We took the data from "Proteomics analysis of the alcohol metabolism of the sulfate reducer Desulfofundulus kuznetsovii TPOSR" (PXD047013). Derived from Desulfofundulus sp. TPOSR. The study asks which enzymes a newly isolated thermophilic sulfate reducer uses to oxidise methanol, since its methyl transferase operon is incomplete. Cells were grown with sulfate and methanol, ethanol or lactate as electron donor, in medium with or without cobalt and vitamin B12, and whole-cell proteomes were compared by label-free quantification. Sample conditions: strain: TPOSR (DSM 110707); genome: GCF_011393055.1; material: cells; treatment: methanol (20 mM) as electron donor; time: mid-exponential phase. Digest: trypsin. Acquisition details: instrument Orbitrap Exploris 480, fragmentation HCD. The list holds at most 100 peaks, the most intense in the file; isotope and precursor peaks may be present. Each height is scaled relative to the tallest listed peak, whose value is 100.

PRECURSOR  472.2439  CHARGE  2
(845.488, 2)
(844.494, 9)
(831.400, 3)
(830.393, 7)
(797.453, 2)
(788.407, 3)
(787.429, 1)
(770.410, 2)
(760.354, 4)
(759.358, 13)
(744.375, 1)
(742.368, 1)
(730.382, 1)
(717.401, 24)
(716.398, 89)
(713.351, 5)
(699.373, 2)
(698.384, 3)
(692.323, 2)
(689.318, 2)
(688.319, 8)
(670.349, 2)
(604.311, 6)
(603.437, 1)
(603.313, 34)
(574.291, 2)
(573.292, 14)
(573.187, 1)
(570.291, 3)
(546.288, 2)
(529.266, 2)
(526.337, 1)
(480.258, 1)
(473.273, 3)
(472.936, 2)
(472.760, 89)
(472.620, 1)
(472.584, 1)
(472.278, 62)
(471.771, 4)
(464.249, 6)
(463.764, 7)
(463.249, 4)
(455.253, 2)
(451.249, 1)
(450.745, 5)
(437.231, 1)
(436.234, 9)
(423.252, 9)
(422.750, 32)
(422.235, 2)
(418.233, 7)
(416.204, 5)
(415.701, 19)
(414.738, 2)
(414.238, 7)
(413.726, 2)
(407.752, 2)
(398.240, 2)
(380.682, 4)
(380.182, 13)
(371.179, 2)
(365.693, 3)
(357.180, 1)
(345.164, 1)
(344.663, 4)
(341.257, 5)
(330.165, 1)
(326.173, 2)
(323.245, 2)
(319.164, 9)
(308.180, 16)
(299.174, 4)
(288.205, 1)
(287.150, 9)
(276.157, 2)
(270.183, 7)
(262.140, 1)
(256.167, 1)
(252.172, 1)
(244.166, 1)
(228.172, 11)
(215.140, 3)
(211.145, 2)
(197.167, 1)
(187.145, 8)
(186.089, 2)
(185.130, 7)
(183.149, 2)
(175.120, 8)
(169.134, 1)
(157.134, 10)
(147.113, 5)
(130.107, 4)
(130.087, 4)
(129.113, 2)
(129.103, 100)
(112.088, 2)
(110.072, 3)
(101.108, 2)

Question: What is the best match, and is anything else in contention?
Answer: LAADHGGFR
Chance of being right: 99%
Alternatives: -

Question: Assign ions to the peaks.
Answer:
  110.072 H immonium
  112.088 R-NH3 immonium
  129.113 R immonium
  157.134 a(2)
  175.120 y(1)
  185.130 b(2)
  228.172 a(3)
  256.167 b(3)
  287.150 y(5)(2+)
  344.663 y(6)(2+)
  345.164 y(6)(2+) M+1
  371.179 y(7)-H2O(2+)
  380.182 y(7)(2+)
  380.682 y(7)(2+) M+1
  415.701 y(8)(2+)
  416.204 y(8)(2+) M+1
  436.234 y(4)
  573.292 y(5)
  574.291 y(5) M+1
  688.319 y(6)
  689.318 y(6) M+1
  759.358 y(7)
  830.393 y(8)
  831.400 y(8) M+1